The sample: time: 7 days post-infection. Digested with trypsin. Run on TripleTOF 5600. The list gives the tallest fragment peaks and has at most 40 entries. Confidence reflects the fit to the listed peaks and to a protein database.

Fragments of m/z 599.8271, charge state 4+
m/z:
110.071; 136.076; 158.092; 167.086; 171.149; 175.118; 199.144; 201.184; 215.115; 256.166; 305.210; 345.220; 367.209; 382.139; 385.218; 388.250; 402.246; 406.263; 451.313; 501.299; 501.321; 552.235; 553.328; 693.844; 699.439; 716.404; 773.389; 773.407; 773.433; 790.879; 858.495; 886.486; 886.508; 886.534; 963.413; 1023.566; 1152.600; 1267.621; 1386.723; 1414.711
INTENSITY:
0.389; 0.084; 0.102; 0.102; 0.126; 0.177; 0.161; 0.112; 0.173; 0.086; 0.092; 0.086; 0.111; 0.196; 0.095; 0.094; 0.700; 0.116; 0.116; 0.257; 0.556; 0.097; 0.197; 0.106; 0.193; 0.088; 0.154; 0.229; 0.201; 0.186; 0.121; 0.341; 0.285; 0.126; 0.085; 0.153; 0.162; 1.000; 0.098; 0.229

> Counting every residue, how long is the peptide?
Residue count: 19.

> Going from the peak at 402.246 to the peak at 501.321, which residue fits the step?
Observed 99.075, residue mass 99.068, matched to valine (V).

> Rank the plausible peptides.
1. (itraq8)-TFYGLHEDFPSVVVVGLGR, secure

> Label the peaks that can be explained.
110.071 → imm H
136.076 → imm Y
158.092 → y1-NH3
171.149 → VV-CO internal
175.118 → y1
199.144 → VV internal
215.115 → y2-NH3
256.166 → VVG internal
345.220 → y3
382.139 → HED internal
385.218 → y4-NH3
402.246 → y4
406.263 → b1
501.321 → y5
553.328 → b2
699.439 → y7
716.404 → b3
773.407 → b4
790.879 → b11-H2O 2+
886.508 → b5
1023.566 → b6
1152.600 → b7
1267.621 → b8
1414.711 → b9

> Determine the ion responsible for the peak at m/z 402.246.
The peak at m/z 402.246 is assigned to y4, which represents the last 4 residues (GLGR), charge 1+.

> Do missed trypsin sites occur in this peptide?
The peptide contains none.

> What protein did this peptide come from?
Cytosol aminopeptidase (LAP3, A0ABI7ZES9), residues 85 to 103.